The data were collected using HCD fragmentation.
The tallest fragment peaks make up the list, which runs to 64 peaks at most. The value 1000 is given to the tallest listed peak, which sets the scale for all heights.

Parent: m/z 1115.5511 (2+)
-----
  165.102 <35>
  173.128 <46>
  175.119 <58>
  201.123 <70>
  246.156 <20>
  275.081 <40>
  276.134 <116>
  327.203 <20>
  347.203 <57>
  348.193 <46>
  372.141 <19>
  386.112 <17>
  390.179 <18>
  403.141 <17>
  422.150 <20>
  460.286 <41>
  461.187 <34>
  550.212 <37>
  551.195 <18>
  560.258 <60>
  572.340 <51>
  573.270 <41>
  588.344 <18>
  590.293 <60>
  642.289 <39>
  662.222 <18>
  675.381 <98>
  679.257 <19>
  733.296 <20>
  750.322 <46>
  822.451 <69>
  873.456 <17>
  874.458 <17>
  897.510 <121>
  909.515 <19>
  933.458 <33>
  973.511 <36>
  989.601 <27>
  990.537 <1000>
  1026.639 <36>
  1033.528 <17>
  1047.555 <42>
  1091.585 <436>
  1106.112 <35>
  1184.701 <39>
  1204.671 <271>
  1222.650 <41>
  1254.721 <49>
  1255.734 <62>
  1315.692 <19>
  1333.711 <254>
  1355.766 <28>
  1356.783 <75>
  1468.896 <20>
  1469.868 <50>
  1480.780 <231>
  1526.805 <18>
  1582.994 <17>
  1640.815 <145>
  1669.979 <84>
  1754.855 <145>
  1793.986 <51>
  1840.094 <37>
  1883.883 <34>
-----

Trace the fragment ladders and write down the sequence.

The neutral mass calculated from the precursor m/z 1115.5511 and charge 2+ is 2229.088 Da.

Here is the y series, read from the C-terminus and starting from water plus a proton (19.018):
y1 175.119: +156.101 = R
y2 246.156: +71.037 = A
y3 347.203: +101.047 = T
y4 460.286: +113.083 = L/I
y5 588.344: +128.058 = Q
y6 675.381: +87.037 = S
y7 822.451: +147.070 = F
y9 990.537: +168.086 = tentatively A + P, order unknown
y10 1091.585: +101.048 = T
y11 1204.671: +113.086 = L/I
y12 1333.711: +129.040 = E
y13 1480.780: +147.069 = F
y14 1640.815: +160.035 = C(+57.02)
y15 1754.855: +114.040 = N
Step from the last y ion to MH+: 475.24 = an open gap

The b-ion series, read from the N-terminus, with a start of 1.007 (one proton):
b2 201.123: +200.116 = tentatively L/I + S, or T + V, order unknown
b3 348.193: +147.070 = F
b5 590.293: +242.100 = tentatively N + Q, order unknown
b6 750.322: +160.029 = C(+57.02)
b(n) 1883.883: +1133.561 = an open gap
Going from the last b ion to the whole peptide (MH+ minus water): 328.20 = an open gap

From b 348.193, y 1754.855 and the neutral mass: 128.05 = Q

These singly charged ions give only part of the sequence: {200.116}FQNC[+57.0215]FELT{168.086}FSQLTAR. Read L as L or I.

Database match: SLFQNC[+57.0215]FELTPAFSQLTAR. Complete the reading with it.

200.116 = SL (calculated 200.116)
168.086 = PA (calculated 168.090)
Whole peptide: calculated 2229.089 Da, measured 2229.088.

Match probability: 0.99
Ions assigned: 175.119: y1 | 246.156: y2 | 347.203: y3 | 460.286: y4 | 588.344: y5 | 675.381: y6 | 822.451: y7 | 990.537: y9 | 1091.585: y10 | 1204.671: y11 | 1333.711: y12 | 1480.780: y13 | 1640.815: y14 | 1754.855: y15 | 201.123: b2 | 348.193: b3 | 590.293: b5 | 750.322: b6 | 1883.883: b16 | 973.511: y9-NH3 | 1315.692: y12-H2O | 933.458: y16-NH3++ | 573.270: b5-NH3 | 733.296: b6-NH3 | 173.128: a2 | 275.081: NC[+57.0215] internal | 276.134: FQ internal | 390.179: FQN internal | 403.141: QNC[+57.0215] internal | 422.150: NC[+57.0215]F internal | 551.195: NC[+57.0215]FE internal